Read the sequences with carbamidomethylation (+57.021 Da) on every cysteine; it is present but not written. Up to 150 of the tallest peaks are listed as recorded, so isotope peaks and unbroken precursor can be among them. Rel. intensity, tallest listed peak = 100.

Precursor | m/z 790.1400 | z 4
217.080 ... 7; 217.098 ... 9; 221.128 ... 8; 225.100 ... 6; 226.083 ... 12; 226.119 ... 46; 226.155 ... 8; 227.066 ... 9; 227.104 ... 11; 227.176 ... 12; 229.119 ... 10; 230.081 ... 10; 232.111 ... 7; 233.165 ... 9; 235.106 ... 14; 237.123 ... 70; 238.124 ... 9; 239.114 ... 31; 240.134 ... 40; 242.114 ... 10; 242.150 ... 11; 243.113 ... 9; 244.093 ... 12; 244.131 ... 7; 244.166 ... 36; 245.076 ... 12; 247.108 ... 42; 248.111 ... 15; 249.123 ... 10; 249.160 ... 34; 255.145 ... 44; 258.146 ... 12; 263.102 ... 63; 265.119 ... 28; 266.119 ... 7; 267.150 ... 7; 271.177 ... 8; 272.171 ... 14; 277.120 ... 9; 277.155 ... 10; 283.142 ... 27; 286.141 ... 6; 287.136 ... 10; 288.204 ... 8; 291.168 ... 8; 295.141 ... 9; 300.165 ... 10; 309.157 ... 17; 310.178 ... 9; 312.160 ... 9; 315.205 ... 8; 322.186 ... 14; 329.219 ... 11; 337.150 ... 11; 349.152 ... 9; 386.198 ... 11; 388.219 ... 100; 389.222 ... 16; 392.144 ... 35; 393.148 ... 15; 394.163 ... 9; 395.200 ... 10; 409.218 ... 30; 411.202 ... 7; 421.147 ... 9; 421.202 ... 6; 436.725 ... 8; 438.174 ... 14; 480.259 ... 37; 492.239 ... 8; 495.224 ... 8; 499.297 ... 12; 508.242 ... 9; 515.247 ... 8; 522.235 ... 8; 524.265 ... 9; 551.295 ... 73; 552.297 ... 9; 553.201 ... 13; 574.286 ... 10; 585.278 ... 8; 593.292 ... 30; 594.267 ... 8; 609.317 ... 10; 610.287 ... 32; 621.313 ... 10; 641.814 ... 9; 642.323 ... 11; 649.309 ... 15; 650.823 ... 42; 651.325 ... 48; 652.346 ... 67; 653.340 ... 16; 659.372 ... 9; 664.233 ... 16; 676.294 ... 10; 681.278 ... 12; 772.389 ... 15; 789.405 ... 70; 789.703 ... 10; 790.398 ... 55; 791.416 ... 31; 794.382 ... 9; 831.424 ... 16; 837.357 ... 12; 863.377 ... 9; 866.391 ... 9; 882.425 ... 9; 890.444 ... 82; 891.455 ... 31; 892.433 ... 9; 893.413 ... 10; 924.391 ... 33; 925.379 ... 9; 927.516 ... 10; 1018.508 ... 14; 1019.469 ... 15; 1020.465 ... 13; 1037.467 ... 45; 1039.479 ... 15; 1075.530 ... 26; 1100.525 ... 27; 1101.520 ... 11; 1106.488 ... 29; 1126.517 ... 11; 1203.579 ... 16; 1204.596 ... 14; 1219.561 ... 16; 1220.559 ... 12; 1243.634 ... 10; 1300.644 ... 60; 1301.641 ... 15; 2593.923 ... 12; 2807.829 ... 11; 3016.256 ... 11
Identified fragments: 322.186 = y2 +FR, 409.218 = y3 +S, 480.259 = y4 +A, 551.295 = y5 +A, 652.346 = y6 +T, 395.200 = y7(2+) +H, 890.444 = y8 +T, 1018.508 = y9 +Q, 1075.530 = y10 +G, 1203.579 = y12 +GA, 1300.644 = y13 +P, 650.823 = y13(2+), 258.146 = b3 +LSG, 794.382 = b8, 1037.467 = b10 +QD, 267.150 = y5-18(2+), 772.389 = y7-17, 386.198 = y7-18(2+), 436.725 = y8-18(2+), 593.292 = y12-18(2+), 641.814 = y13-18(2+), 240.134 = b3-18, 1019.469 = b10-18, 1219.561 = b12-18, 610.287 = b12-18(2+), 226.119 = int(PGA), 244.131 = int(SGV), 283.142 = int(PGAG), 287.136 = int(GQT), 394.163 = int(YTE), 411.202 = int(THTA), 438.174 = int(QDGH), 552.297 = y5 iso1, 651.325 = y13(2+) iso1, 1020.465 = b10-18 iso1, 1220.559 = b12-18 iso1, 1301.641 = y13 iso1
Suggested sequence: LSGVQDGHQDISLLYTEPGAGQTHTAASFR as its M+1 isotope
Probability: 0.90
Next best: nothing close
Modified residues: none | Share of listed intensity explained: 37% | Bonds covered: 14 of 29 | From protein: Collagen alpha-1(XVIII) chain (COL18A1, P39060) | Organism: Homo sapiens | Stretches of unproven order: L1-G3, V4-H8, Q9-D10, I11-E17, G19-A20, F29-R30

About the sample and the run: Sample species: Homo sapiens. Recorded for this sample: material: urinary exosomes. The digest was prepared with trypsin. Fragmented by HCD.